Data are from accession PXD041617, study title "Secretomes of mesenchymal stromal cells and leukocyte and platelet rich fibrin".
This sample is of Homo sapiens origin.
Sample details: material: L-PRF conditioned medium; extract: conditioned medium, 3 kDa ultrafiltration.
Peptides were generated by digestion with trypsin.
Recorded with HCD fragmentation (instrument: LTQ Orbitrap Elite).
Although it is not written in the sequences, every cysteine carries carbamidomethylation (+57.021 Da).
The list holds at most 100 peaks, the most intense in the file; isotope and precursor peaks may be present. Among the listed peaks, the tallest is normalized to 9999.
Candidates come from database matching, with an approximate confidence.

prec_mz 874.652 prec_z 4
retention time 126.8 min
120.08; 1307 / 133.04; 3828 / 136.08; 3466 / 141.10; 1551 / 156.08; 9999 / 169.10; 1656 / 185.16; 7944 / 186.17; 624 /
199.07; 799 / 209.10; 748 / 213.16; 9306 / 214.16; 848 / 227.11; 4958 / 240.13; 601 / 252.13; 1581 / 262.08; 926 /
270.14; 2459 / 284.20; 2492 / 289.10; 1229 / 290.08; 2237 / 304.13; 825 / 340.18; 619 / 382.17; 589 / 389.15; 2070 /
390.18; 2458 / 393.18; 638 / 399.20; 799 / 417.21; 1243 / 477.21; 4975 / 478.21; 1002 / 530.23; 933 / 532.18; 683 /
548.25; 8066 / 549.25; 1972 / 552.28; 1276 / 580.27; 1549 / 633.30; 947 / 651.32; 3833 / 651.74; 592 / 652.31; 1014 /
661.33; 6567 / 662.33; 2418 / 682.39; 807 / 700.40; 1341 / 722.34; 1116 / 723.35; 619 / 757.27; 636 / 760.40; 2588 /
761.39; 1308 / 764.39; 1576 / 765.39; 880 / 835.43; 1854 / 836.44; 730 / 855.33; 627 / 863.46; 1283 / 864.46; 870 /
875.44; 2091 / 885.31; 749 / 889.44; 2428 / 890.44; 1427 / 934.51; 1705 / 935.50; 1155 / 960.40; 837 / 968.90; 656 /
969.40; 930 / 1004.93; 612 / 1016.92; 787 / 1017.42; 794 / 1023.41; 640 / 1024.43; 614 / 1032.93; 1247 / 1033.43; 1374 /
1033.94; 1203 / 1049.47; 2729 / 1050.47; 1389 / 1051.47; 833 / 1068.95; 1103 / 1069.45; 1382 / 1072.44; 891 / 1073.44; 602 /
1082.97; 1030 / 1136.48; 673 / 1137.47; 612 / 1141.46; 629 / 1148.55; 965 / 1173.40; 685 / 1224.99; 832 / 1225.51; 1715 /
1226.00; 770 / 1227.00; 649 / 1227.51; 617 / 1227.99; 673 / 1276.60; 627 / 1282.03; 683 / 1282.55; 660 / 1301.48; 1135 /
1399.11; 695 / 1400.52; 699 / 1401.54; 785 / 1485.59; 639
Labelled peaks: 120.08 -> F immonium, 133.04 -> C(cam) immonium, 136.08 -> Y immonium, 141.10 -> internal AP-CO, 156.08 -> y1, 169.10 -> internal AP, 185.16 -> a2, 186.17 -> a2 isotope, 209.10 -> y2-H2O, 213.16 -> b2, 214.16 -> b2 isotope, 227.11 -> y2, 240.13 -> internal APA, 252.13 -> internal PAT-H2O, 262.08 -> internal CE-CO, 270.14 -> internal PAT, 284.20 -> b3, 289.10 -> internal CQ, 290.08 -> internal CE, 389.15 -> internal VCE, 390.18 -> y3, 393.18 -> internal ASYA, 417.21 -> internal PATF, 477.21 -> y4, 530.23 -> y5-H2O, 532.18 -> internal CQQD, 548.25 -> y5, 549.25 -> y5 isotope, 580.27 -> internal PATFY, 661.33 -> y6, 662.33 -> y6 isotope, 682.39 -> b7-H2O, 700.40 -> b7, 760.40 -> y7, 761.39 -> y7 isotope, 863.46 -> b8, 864.46 -> b8 isotope, 889.44 -> y8, 890.44 -> y8 isotope, 934.51 -> b9, 935.50 -> b9 isotope, 1016.92 -> y17(2+), 1017.42 -> y17(2+) isotope, 1049.47 -> y9, 1050.47 -> y9 isotope, 1051.47 -> y9 2nd isotope, 1072.44 -> y18-NH3(2+), 1136.48 -> y19-NH3(2+), 1148.55 -> y10, 1224.99 -> y20(2+), 1276.60 -> y11
Top candidate: VLAPATFYAICQQDSCHQEQVCEVIASYAH
Probability: 99%
Monoisotopic mass: 3494.5693 Da; Share of listed intensity explained: 71%; Bonds covered: 18 of 29; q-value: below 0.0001; Protein match: von Willebrand factor (VWF, P04275); Neutral mass: 3494.579 Da